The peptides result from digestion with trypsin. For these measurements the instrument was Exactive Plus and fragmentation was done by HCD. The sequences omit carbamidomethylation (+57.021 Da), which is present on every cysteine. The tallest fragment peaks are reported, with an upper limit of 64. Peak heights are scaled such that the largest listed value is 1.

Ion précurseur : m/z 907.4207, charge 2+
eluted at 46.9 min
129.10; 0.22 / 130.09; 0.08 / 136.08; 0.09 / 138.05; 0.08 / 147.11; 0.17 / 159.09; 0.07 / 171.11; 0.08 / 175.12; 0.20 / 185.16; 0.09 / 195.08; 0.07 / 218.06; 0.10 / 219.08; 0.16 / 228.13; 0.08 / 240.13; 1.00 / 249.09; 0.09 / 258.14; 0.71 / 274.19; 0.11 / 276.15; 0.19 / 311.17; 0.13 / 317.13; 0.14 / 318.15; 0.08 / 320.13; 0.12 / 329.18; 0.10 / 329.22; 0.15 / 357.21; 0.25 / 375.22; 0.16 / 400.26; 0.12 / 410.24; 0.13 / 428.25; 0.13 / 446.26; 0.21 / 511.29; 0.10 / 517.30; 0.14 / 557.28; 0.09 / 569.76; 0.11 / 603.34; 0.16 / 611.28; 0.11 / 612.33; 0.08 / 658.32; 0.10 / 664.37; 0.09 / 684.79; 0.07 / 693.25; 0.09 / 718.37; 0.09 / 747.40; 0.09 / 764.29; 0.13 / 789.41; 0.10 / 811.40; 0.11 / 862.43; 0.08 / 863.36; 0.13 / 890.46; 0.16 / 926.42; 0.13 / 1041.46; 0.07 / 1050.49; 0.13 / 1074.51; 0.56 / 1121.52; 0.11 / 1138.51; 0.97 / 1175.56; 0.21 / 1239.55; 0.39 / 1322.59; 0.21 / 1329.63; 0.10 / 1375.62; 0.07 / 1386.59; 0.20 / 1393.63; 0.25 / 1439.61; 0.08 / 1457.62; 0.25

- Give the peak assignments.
  y1-18: 129.10
y1-17: 130.09
y1: 147.11
int VA: 171.11
int AM[Oxidation]: 219.08
b3-18: 240.13
int M[Oxidation]T: 249.09
b3: 258.14
y2: 276.15
int VAM[Oxidation]: 318.15
int AM[Oxidation]T: 320.13
a4: 329.22
b4: 357.21
y3: 375.22
a5: 400.26
b5-18: 410.24
b5: 428.25
y4: 446.26
b6-64: 511.29
y5: 517.30
b6-18: 557.28
y10^2: 569.76
y11-18^2: 611.28
b7-64: 612.33
b7-18: 658.32
y6: 664.37
y12-18^2: 684.79
int PDDM[Oxidation]FA: 693.25
y7-64: 747.40
y7: 811.40
y8-64: 862.43
y8: 926.42
y9: 1041.46
y10-64: 1074.51
y10: 1138.51
y11-64: 1175.56
y11: 1239.55
y12-64: 1322.59
b14-64: 1375.62
y12: 1386.59
y13-64: 1393.63
b14: 1439.61
y13: 1457.62

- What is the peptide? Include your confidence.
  {"GSIVAM[Oxidation]TPDDM[Oxidation]FAAVEK": "99%"}

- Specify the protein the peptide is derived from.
  5-hydroxybenzimidazole synthase BzaB (bzaB, Q2RHR5), residues 135 to 151; the same sequence is also encoded elsewhere (other genes: 1).

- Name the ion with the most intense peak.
  That's b3-18 at m/z 240.13, in other words the first 3 residues (GSI), charge 1+ after loss of water.

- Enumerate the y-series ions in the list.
  y1, y2, y3, y4, y5, y6, y7, y8, y9, y10, y11, y12 and y13.

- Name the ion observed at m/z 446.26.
  The peak at m/z 446.26 is assigned to y4, which represents the last 4 residues (AVEK), charge 1+.